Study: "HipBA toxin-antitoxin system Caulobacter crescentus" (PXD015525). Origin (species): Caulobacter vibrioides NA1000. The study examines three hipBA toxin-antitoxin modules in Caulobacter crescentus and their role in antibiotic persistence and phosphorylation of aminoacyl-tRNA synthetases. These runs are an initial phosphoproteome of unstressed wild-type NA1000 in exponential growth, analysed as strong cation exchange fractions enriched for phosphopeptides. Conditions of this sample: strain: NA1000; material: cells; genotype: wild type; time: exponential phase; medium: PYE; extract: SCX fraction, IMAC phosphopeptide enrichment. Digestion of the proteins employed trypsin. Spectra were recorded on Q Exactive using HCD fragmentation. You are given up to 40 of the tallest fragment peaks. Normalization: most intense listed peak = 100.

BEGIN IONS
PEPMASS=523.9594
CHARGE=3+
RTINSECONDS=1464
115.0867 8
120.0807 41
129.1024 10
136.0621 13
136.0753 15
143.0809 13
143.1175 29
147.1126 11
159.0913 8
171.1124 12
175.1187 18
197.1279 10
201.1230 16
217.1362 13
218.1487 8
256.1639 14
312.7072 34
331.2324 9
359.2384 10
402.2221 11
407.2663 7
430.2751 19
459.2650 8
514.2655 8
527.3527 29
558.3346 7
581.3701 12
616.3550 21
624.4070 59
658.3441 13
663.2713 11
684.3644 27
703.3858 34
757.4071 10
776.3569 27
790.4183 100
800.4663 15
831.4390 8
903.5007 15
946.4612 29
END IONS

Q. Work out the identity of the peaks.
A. 147.1126: y1 +K | 218.1487: y2 +A | 331.2324: y3 +L | 527.3527: y5 +PV | 624.4070: y6 +P | 312.7072: y6^2 | 171.1124: b2 +GL | 684.3644: b6 | 831.4390: b7 +F | 946.4612: b8 +D | 129.1024: y1-18 | 201.1230: y2-17 | 143.1175: a2 | 197.1279: internal-PV | 407.2663: internal-PPVL | 120.0807: imm(F)

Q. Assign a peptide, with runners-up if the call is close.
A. {"GLIREDFDPPVLAK": 0.99}

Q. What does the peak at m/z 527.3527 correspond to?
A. m/z 527.3527 = y5; the last 5 residues (PVLAK), charge 1+.

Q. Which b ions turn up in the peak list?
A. b2, b6, b7 and b8.

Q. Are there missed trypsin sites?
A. The missed-cleavage count is 1, with no cut after R4.